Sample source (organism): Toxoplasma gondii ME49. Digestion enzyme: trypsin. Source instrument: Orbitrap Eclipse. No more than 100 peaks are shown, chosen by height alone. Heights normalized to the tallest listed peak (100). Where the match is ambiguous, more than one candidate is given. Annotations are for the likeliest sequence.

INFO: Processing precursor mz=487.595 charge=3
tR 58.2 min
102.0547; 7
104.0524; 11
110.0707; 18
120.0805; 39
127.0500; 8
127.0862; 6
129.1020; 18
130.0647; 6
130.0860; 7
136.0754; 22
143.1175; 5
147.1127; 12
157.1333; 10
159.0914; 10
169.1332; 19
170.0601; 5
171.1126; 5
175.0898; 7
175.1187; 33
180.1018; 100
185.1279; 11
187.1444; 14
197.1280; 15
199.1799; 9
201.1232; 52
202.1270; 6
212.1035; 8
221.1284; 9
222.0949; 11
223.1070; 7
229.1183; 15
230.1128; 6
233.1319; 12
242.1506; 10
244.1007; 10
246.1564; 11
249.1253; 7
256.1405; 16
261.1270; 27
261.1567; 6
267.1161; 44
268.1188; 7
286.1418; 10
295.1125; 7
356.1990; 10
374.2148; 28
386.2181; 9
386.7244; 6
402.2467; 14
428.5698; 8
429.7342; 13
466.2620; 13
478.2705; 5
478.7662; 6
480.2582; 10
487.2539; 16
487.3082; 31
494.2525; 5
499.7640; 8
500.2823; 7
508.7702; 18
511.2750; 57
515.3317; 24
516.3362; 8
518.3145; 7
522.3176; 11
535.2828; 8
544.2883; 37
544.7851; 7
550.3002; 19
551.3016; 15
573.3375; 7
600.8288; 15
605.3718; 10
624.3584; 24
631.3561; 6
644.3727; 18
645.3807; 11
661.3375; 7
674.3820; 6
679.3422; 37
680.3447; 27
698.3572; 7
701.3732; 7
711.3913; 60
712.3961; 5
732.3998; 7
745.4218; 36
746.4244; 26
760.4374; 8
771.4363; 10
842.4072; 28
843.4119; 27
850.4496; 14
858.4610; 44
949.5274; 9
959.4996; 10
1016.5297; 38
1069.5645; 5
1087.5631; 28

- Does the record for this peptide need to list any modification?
  Yes, oxidation on M2.

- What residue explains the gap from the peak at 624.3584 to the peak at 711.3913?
  The distance between the peaks is 87.0329, which fits the residue mass of serine (S), 87.0320.

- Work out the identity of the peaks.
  {"175.1187": "y(1)", "246.1564": "y(2)", "511.2750": "y(4)", "256.1405": "y(4)²⁺", "624.3584": "y(5)", "711.3913": "y(6)", "356.1990": "y(6)²⁺", "858.4610": "y(7)", "429.7342": "y(7)²⁺", "959.4996": "y(8)", "480.2582": "y(8)²⁺", "1016.5297": "y(9)", "508.7702": "y(9)²⁺", "600.8288": "y(11)²⁺", "261.1270": "b(2)", "374.2148": "b(3)", "1087.5631": "b(10)", "544.2883": "b(10)²⁺", "494.2525": "y(4)-NH3", "499.7640": "y(9)-H2O²⁺", "197.1280": "b(2)-CH4SO", "535.2828": "b(10)-H2O²⁺", "233.1319": "a(2)", "466.2620": "precursor-CH4SO³⁺", "212.1035": "int. AGT-H2O", "230.1128": "int. AGT", "242.1506": "int. LAG", "104.0524": "imm. M", "110.0707": "imm. H", "120.0805": "imm. F", "544.7851": "b(10)²⁺ 13C", "712.3961": "y(6) 13C"}

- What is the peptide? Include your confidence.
  LM(+15.99)LAGTFSLHQAR [near certain, 99%]

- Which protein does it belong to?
  Formin FRM1 (FRM1, S8F5G6), residues 619 to 631.

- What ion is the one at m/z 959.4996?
  m/z 959.4996 is due to y(8), that is, the last 8 residues (TFSLHQAR), charge 1+.

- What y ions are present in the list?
  y1, y2, y4, y5, y6, y7, y8, y9 and y11.